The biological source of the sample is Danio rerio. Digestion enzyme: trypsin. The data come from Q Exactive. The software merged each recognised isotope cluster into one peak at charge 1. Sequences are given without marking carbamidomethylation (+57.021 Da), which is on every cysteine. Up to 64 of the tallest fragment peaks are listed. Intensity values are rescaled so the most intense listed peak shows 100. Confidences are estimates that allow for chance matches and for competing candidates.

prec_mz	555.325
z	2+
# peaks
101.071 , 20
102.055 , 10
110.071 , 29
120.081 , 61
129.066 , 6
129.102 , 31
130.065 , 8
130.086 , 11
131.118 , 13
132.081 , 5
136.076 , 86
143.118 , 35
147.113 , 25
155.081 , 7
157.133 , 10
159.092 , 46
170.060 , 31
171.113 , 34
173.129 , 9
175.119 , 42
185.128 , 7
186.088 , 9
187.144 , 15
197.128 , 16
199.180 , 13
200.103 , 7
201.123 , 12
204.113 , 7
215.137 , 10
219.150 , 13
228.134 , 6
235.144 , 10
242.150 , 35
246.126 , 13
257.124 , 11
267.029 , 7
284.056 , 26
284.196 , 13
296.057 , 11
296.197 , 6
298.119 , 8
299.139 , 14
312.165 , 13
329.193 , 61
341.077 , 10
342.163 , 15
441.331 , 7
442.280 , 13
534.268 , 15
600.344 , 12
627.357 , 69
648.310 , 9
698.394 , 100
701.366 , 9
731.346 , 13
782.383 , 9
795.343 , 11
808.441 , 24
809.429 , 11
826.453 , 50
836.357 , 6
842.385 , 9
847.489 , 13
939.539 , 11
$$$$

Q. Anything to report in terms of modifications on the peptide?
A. None to report.

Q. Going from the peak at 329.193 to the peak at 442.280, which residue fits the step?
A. The match is leucine or isoleucine (L/I): gap 113.087, residue mass 113.084.

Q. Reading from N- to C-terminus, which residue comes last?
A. R, that is, arginine.

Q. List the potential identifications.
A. GLLQAGQIPGR
How sure: very strong
Close rivals: n/a

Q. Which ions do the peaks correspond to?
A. 101.071: imm(Q), 143.118: a2, 171.113: b2, 175.119: y1, 257.124: QAG internal, 284.196: b3, 312.165: y3-NH3, 329.193: y3, 442.280: y4, 627.357: y6, 698.394: y7, 809.429: y8-NH3, 826.453: y8, 939.539: y9

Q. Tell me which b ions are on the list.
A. b2 and b3.